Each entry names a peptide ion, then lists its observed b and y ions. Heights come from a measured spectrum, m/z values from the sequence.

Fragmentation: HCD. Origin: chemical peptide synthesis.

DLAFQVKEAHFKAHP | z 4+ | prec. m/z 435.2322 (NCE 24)
116.0706, 1334 = y1
229.1183, 1055 = b2
300.1554, 211 = b3
404.2166, 409 = y7++
431.2350, 526 = y11+++
466.2478, 170 = b8++
480.2578, 2319 = y12+++
503.9369, 10000 = y13+++
532.7855, 209 = y9++
582.3196, 471 = y10++
646.3489, 743 = y11++
707.8775, 248 = b12++

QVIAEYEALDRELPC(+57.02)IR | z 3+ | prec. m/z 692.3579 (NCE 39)
175.1190, 7183 = y1
228.1343, 3389 = b2
288.2030, 1130 = y2
341.2183, 550 = b3
448.2337, 341 = y3
472.2607, 7192 = y7++
529.7742, 623 = y8++
545.2864, 4854 = y4
586.3162, 848 = y9++
621.8348, 5298 = y10++
658.3705, 2883 = y5
686.3561, 2461 = y11++
767.8878, 6938 = y12++
787.4131, 2268 = y6
832.4091, 4492 = y13++
867.9276, 10000 = y14++
924.4697, 9551 = y15++
943.5142, 416 = y7
974.0038, 854 = y16++

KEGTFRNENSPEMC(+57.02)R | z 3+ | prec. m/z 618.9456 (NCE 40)
175.1190, 6878 = y1
258.1448, 544 = b2
335.1496, 693 = y2
346.6464, 966 = y5++
466.1901, 3728 = y3
595.2327, 1188 = y4
692.2855, 4875 = y5
720.3113, 1374 = y11++
779.3174, 1696 = y6
799.3459, 9242 = y13++
863.8672, 10000 = y14++
893.3604, 2089 = y7
1136.4459, 1994 = y9

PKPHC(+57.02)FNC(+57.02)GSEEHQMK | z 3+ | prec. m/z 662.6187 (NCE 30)
147.1128, 841 = y1
226.1550, 3354 = b2
441.2080, 668 = b7++
521.2233, 746 = b8++
543.2708, 845 = y4
553.2237, 676 = y9++
672.3134, 797 = y5
763.7947, 857 = y12++
832.3242, 2482 = y13++
880.8505, 10000 = y14++
888.3880, 1908 = y7
945.4095, 1260 = y8

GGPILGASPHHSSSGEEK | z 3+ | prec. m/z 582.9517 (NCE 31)
147.1128, 945 = y1
212.1030, 2556 = b3
276.1554, 895 = y2
325.1870, 1683 = b4
438.2711, 1013 = b5
499.2203, 1055 = y9++
547.7467, 2617 = y10++
549.2515, 303 = y5
591.2627, 1127 = y11++
626.7812, 756 = y12++
636.2835, 244 = y6
655.2920, 10000 = y13++
711.8340, 7881 = y14++
723.3156, 1156 = y7
768.3761, 1366 = y15++
816.9025, 285 = y16++
860.3745, 1316 = y8
997.4333, 384 = y9
1094.4861, 379 = y10

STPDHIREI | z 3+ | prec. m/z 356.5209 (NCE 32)
132.1019, 1718 = y1
189.0870, 2605 = b2
326.1585, 812 = b6++
334.1979, 4646 = y5++
391.7114, 2465 = y6++
417.2456, 6206 = y3
440.2378, 2189 = y7++
530.3297, 7607 = y4
667.3886, 10000 = y5
782.4155, 8374 = y6

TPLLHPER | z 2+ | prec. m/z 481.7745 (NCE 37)
175.1190, 10000 = y1
199.1077, 904 = b2
269.6403, 498 = y4++
304.1616, 1290 = y2
312.1918, 416 = b3
326.1823, 225 = y5++
401.2143, 2698 = y3
431.2507, 457 = y7++
538.2732, 2416 = y4
651.3573, 2366 = y5
764.4413, 1599 = y6
861.4941, 349 = y7

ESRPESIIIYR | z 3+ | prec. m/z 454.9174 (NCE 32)
175.1190, 3098 = y1
226.1368, 166 = y3++
282.6788, 252 = y4++
338.1823, 4060 = y2
343.6588, 109 = b6++
373.1830, 440 = b3
451.2664, 10000 = y3
470.2358, 196 = b4
564.3504, 9155 = y4
573.8351, 233 = y9++
599.2784, 1062 = b5
617.3511, 565 = y10++
677.4344, 619 = y5
686.3104, 3794 = b6
764.4665, 280 = y6
799.3945, 2268 = b7
912.4785, 331 = b8
990.5618, 96 = y8

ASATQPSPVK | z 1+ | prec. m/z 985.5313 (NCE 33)
147.1128, 460 = y1
230.1135, 650 = b3
331.1612, 890 = b4
343.2340, 4553 = y3
430.2660, 1031 = y4
459.2198, 1004 = b5
527.3188, 10000 = y5
556.2725, 303 = b6
643.3046, 558 = b7
655.3774, 244 = y6
756.4250, 867 = y7
827.4622, 477 = y8
839.4258, 302 = b9

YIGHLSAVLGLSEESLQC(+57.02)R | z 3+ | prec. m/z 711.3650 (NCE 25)
175.1190, 797 = y1
335.1496, 3076 = y2
463.2082, 5718 = y3
504.7244, 2201 = y8++
506.2847, 3330 = b10++
562.8268, 1986 = b11++
576.2922, 3181 = y4
606.3428, 2405 = b12++
663.3243, 8403 = y5
670.8641, 679 = b13++
792.3669, 7275 = y6
841.4567, 5332 = b8
921.4095, 6499 = y7
954.5407, 3064 = b9
1008.4415, 10000 = y8
1011.5622, 9336 = b10
1124.6462, 4160 = b11
1178.5470, 2722 = y10
1211.6783, 733 = b12

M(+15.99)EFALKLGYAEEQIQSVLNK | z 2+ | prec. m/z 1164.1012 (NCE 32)
147.1128, 1531 = y1
261.1557, 6304 = y2
277.0853, 6064 = b2
374.2398, 8247 = y3
424.1537, 10000 = b3
473.3082, 2284 = y4
495.1908, 9775 = b4
560.3402, 5317 = y5
608.2748, 5342 = b5
688.3988, 4250 = y6
699.8341, 847 = b12++
801.4828, 1698 = y7
849.4539, 3333 = b7
906.4753, 1281 = b8
929.5414, 801 = y8
1058.5841, 1440 = y9
1069.5387, 1368 = b9
1140.5758, 839 = b10
1187.6266, 2034 = y10
1258.6637, 2520 = y11
1421.7271, 1609 = y12
1478.7485, 4998 = y13
1591.8326, 3245 = y14
1719.9276, 837 = y15